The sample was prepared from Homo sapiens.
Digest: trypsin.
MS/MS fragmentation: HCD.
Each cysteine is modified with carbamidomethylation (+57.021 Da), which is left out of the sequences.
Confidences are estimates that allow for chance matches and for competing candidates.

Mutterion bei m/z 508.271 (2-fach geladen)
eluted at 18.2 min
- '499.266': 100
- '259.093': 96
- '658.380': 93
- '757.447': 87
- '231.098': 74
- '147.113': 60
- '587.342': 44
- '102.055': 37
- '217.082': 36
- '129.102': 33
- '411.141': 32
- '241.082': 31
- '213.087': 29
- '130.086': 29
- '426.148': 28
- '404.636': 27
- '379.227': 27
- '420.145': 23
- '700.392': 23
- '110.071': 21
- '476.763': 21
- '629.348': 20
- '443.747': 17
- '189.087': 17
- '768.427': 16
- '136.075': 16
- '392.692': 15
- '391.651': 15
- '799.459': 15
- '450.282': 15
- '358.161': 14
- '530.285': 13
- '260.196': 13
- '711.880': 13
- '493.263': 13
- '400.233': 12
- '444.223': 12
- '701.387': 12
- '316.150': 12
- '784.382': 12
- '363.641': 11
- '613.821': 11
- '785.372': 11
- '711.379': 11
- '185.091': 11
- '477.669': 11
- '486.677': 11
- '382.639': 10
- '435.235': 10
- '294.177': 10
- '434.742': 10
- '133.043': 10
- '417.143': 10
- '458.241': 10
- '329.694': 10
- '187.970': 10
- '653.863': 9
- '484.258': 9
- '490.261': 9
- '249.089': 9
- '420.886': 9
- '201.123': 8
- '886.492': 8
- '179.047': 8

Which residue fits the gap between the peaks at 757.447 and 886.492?
A residue mass of 129.043, that of glutamate (E), matches the observed gap of 129.045.

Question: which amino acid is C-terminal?
The residue is lysine (K).

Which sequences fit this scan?
* [+42.0106]-SEVAHRFK	secure, 99%

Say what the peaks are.
precursor-H2O(2+) 499.266, b2 259.093, y5 658.380, y6 757.447, a2 231.098, y1 147.113, y4 587.342, a1 102.055, y1-H2O 129.102, b2-H2O 241.082, y1-NH3 130.086, y6(2+) 379.227, immonium H 110.071, y7(2+) 443.747, y3 450.282, b3 358.161, y7-NH3(2+) 435.235, y7-H2O(2+) 434.742, y5(2+) 329.694, y7 886.492

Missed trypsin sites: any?
The sequence shows 1: after R6.

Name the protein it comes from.
Albumin (ALB, P02768), residues 29 to 36.

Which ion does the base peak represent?
m/z 499.266 is due to precursor-H2O(2+), that is, the whole peptide after loss of water.